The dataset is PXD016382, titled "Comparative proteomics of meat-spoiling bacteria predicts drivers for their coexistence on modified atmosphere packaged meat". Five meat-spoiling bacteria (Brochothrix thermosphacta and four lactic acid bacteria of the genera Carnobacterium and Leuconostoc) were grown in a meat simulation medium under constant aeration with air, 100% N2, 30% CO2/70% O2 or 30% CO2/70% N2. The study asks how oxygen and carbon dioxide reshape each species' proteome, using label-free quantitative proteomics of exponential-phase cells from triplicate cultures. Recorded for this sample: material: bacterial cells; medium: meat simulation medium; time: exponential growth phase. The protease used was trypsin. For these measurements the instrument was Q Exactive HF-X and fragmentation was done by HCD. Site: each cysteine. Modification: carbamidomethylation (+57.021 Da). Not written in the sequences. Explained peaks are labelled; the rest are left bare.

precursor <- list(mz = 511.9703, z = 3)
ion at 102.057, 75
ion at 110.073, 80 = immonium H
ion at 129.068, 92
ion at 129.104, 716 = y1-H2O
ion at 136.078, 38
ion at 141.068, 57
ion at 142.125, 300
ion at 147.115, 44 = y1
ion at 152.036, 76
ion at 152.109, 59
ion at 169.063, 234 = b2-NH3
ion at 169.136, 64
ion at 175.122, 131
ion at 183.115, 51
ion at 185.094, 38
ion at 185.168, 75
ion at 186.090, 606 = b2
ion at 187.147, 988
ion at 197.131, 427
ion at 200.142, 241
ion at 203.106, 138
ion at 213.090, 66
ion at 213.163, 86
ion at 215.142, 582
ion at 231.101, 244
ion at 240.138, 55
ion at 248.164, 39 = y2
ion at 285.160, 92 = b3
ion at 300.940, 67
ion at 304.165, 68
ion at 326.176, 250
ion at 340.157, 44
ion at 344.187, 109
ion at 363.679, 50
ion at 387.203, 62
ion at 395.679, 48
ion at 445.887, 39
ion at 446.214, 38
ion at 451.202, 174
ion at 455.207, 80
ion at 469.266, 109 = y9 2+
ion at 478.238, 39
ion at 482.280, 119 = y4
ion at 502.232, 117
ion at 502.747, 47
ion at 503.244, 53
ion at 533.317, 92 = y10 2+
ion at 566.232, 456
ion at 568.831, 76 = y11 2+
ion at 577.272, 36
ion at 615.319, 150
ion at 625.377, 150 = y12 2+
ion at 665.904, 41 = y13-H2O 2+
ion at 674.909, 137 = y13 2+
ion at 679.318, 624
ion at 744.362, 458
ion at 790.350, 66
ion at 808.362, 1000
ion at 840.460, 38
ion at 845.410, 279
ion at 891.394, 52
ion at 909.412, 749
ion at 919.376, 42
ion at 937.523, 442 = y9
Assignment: GQVLAKPGSITPHTK (confidence 65%) / GQVIAKPGSITPHTK (confidence 30%)
Leucine and isoleucine cannot be told apart here.
Looks chimeric with: ITEIDM[Oxidation]ER (2+, m/z 511.75): y1 175.122, b2 215.142, y2 304.165, b3 344.187, y3 451.202, y4 566.232, y5 679.318, y6 808.362, y7 909.412